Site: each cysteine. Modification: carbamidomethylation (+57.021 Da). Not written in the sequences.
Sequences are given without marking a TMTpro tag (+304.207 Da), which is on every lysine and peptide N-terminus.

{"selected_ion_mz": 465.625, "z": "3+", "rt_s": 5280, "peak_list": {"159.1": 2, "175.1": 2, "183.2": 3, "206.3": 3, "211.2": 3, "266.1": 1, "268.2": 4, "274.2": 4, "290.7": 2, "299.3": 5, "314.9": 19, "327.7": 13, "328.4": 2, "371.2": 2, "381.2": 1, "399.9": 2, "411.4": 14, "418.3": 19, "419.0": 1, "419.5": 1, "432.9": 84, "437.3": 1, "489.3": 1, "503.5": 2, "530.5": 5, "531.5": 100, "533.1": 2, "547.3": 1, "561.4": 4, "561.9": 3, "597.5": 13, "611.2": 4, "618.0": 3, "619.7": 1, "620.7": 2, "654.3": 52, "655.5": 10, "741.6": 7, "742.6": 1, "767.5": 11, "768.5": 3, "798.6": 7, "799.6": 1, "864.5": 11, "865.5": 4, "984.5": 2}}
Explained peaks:
175.1	y1 +R
274.2	y2 +V
411.4	y3 +H
206.3	y3^2
597.5	y4 +W
299.3	y4^2
654.3	y5 +G
327.7	y5^2
767.5	y6 +L
864.5	y7 +P
432.9	y7^2
418.3	b1 +L
531.5	b2 +I
314.9	b3^2 +P
741.6	b4 +L
798.6	b5 +G
399.9	b5^2
984.5	b6 +W
561.4	b7^2 +H
611.2	b8^2 +V
159.1	Imm-W
655.5	y5 13C
742.6	b4 13C
768.5	y6 13C
799.6	b5 13C
865.5	y7 13C
Putative peptide: LIPLGWHVR
Estimated probability: 99%
Mods: only the fixed ones; Chemical formula: C61[13C]7H108N16[15N]2O13; Theoretical neutral mass: 1393.8519 Da; Share of listed intensity explained: 91%; Backbone bonds with an ion: 8 of 8; Protein's organism: Mus musculus; Precursor neutral mass: 1393.853 Da; Stretches of unproven order: none

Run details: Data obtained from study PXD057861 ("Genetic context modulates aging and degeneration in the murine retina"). Taxonomy: Mus musculus. Sample details: material: retina; mixed conditions: nine mouse strains at 4, 12 and 18 months, both sexes, plus pooled carrier channel. Digestion: trypsin. Setup: Orbitrap Eclipse, CID. Fragment masses are of low resolution, good to about 0.5 m/z.